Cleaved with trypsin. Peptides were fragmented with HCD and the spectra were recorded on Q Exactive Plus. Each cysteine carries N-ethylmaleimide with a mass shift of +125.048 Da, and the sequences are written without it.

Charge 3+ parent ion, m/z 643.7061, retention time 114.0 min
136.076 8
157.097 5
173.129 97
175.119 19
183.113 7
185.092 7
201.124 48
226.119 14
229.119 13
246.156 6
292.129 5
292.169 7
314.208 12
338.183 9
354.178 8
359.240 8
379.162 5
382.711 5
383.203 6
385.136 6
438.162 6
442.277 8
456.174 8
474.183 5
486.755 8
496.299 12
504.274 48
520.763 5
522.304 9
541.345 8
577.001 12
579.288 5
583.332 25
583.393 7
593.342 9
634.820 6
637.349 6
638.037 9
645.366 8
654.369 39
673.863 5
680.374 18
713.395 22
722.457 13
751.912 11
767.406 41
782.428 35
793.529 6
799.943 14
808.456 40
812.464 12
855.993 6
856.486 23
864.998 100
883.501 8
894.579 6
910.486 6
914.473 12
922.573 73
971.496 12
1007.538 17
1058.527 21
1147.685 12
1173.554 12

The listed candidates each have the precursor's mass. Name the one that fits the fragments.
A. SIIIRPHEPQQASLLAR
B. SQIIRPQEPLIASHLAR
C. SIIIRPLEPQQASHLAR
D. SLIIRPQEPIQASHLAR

C

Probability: 0.99
Identified fragments:
y15++ 864.998
a2+ 173.129
b8+ 922.573
b2+ 201.124
y9++ 504.274
y14++ 808.456
y6+ 654.369
y7+ 782.428
y5+ 583.332
y15-NH3++ 856.486
y1+ 175.119
y9+ 1007.538
internal-PQ 226.119
y14-NH3++ 799.943
b3+ 314.208
y4+ 496.299
y15+++ 577.001
b10+ 1147.685
y13++ 751.912
p-NH3+++ 638.037
internal-SHL 338.183
internal-PQQ 354.178
y3+ 359.240
b2-H2O+ 183.113
b5+ 583.393
y5++ 292.169
a8+ 894.579
y2+ 246.156
y8+ 910.486
y6-NH3+ 637.349
y7-NH3++ 383.203
b7+ 793.529
y15-H2O++ 855.993
y7-H2O++ 382.711
y12++ 673.863